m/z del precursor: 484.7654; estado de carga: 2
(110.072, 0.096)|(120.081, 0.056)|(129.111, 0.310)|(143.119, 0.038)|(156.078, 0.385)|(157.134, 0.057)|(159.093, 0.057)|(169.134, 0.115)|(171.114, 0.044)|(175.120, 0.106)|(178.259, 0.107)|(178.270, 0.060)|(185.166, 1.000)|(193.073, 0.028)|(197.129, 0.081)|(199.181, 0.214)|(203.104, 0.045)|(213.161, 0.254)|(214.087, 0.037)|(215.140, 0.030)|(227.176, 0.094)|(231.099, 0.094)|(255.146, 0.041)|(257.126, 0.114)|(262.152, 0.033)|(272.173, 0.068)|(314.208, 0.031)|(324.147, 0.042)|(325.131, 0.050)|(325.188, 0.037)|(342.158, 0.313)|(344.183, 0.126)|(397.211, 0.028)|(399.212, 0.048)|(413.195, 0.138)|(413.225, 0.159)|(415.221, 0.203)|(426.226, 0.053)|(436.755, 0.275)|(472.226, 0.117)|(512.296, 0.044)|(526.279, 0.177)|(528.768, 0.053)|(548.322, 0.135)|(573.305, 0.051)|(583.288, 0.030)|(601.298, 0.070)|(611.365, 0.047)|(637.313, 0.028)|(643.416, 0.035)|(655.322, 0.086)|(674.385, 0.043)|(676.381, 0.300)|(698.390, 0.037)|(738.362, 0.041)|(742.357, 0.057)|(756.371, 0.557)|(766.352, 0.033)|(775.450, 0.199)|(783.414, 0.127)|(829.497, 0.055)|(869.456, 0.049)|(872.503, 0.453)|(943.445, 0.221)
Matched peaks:
mz,ion
185.166,a2
756.371,y6
156.078,y1
342.158,y2
213.161,b2
415.221,internal-TELA
526.279,y4
413.195,y3
344.183,internal-ITE
110.072,Imm-H
231.099,internal-TE
655.322,y5
197.129,internal-IT-H2O
159.093,Imm-W
426.226,y7-H2O++
869.456,y7
203.104,internal-TE-CO
324.147,y2-H2O
738.362,y6-H2O
314.208,b3
215.140,internal-IT
637.313,y5-H2O
Match: VITELAWH
Probability: 99%
Chemical formula: C46H69N11O12
Theoretical neutral mass: 967.5127 Da
Mass error: +3.6 ppm
Explained intensity: 48%
Backbone bonds with an ion: 7 of 7
Source protein: Phosphoenolpyruvate carboxykinase (ATP) (pckA, Q2KE66)
Location: 126-133
Species: Rhizobium etli
Termini: one end was not made by the enzyme

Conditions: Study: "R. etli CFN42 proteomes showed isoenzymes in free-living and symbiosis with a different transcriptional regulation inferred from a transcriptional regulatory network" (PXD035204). Species sampled: Rhizobium etli CFN 42. The protein sample was treated with trypsin for digestion. Spectra were recorded on LTQ using HCD fragmentation.